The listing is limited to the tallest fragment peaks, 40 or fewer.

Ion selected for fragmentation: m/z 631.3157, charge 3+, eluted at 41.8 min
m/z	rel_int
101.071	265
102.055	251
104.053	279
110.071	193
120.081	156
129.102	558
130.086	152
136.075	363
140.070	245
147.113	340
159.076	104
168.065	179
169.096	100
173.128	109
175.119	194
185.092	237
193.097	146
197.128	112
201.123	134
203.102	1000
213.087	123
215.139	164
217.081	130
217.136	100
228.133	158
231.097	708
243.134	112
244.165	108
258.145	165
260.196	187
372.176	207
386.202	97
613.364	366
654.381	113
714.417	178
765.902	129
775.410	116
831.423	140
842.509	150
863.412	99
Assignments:
y1 147.113
y5 613.364
y6 714.417
y7 842.509
y13++ 765.902
y14++ 831.423
b2 231.097
y1-H2O 129.102
y1-NH3 130.086
y2-NH3 258.145
y3-NH3 386.202
b2-H2O 213.087
a2 203.102
internal-EI-CO 215.139
internal-SE 217.081
internal-EI 243.134
internal-EEI 372.176
imm(Q) 101.071
imm(E) 102.055
imm(M) 104.053
Shortlist:
- TEMSETEEIKTPLQQK	90%
Precursor error: +0.4 ppm
Matched intensity: 64%
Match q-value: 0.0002
Protein: Calcium-transporting ATPase sarcoplasmic/endoplasmic reticulum type (SERCA, P22700)
Residues: 237-252
Protein's organism: Drosophila melanogaster
Order taken from the database: T1-E2, S4-I9, P12-Q15

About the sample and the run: The sample material stems from Drosophila melanogaster. Digestion was done with trypsin. Fragmentation was carried out by HCD, with Q Exactive as the instrument.